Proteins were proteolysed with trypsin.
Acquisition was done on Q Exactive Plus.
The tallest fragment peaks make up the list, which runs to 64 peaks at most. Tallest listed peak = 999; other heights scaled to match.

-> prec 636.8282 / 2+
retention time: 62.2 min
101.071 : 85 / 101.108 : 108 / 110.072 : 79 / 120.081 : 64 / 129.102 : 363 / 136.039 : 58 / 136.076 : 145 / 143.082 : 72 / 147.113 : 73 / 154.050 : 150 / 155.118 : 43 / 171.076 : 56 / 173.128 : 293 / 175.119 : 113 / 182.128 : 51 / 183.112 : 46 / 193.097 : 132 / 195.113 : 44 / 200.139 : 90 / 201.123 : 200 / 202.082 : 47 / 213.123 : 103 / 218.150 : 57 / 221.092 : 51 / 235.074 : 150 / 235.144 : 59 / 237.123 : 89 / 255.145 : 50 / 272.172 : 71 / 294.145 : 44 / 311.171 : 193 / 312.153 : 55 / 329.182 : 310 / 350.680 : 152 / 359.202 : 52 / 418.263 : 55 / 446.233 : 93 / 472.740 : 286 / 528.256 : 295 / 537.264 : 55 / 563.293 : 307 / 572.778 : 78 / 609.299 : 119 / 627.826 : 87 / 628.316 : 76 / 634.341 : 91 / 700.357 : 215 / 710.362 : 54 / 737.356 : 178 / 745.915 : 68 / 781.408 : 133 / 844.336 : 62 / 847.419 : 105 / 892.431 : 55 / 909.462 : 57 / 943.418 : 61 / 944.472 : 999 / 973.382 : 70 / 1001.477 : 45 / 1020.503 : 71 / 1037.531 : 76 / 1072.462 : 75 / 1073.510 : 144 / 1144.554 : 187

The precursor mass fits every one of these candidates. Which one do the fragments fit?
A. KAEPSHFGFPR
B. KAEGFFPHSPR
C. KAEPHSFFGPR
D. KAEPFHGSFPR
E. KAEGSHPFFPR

KAEPFHGSFPR, choice D.

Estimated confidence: secure, 99%
Marked peaks: 175.119 (y1+), 272.172 (y2+), 563.293 (y5+), 700.357 (y6+), 350.680 (y6++), 847.419 (y7+), 944.472 (y8+), 472.740 (y8++), 1073.510 (y9+), 537.264 (y9++), 1144.554 (y10+), 572.778 (y10++), 200.139 (b2+), 329.182 (b3+), 710.362 (b6+), 1001.477 (b9+), 255.145 (y2-NH3+), 528.256 (y9-H2O++), 182.128 (b2-H2O+), 183.112 (b2-NH3+), 311.171 (b3-H2O+), 312.153 (b3-NH3+), 101.108 (a1+), 627.826 (parent-H2O++), 628.316 (parent-NH3++), 110.072 (H immonium), 120.081 (F immonium)
Likely interfering peptide: GYSNIQYSPSR (2+), giving 221.092 (b2+), 359.202 (y3+), 446.233 (y4+), 609.299 (y5+), 737.356 (y6+)